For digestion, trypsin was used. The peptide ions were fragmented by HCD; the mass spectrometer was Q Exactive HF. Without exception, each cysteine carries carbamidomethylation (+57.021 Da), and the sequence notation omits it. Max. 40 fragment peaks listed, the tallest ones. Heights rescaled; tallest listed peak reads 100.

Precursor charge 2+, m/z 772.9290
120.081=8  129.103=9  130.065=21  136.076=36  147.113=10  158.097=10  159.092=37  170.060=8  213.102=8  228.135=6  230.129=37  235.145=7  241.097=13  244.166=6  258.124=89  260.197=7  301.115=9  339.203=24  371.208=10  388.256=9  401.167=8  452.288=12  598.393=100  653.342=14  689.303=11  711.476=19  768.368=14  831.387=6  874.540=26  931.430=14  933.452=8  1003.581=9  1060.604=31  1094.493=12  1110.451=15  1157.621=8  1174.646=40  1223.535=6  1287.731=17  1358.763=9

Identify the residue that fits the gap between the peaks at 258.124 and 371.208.
The observed gap, 113.084, agrees with the residue mass of leucine or isoleucine (L/I), 113.084.

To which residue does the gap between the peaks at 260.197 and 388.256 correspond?
The interval measures 128.059 and matches glutamine (Q), residue mass 128.059.

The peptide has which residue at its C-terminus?
Residue: lysine (K).

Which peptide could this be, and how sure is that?
WAINGEYLPLQLK
Match probability: 99%

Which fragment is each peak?
147.11 (y1) | 260.20 (y2) | 388.26 (y3) | 598.39 (y5) | 711.48 (y6) | 874.54 (y7) | 1003.58 (y8) | 1060.60 (y9) | 1174.65 (y10) | 1287.73 (y11) | 1358.76 (y12) | 258.12 (b2) | 371.21 (b3) | 129.10 (y1-18) | 230.13 (a2) | 228.14 (internal IN) | 301.12 (internal NGE) | 339.20 (internal PLQ) | 452.29 (internal LPLQ) | 136.08 (imm Y) | 159.09 (imm W)
Further peaks fit a co-eluting peptide: RADQAM(+15.99)YEELYYDFSPFR, 3+, precursor 773.02. Ions: 653.34 (y5) | 689.30 (b6) | 768.37 (y6) | 931.43 (y7) | 1094.49 (y8) | 1110.45 (b9) | 1223.54 (b10)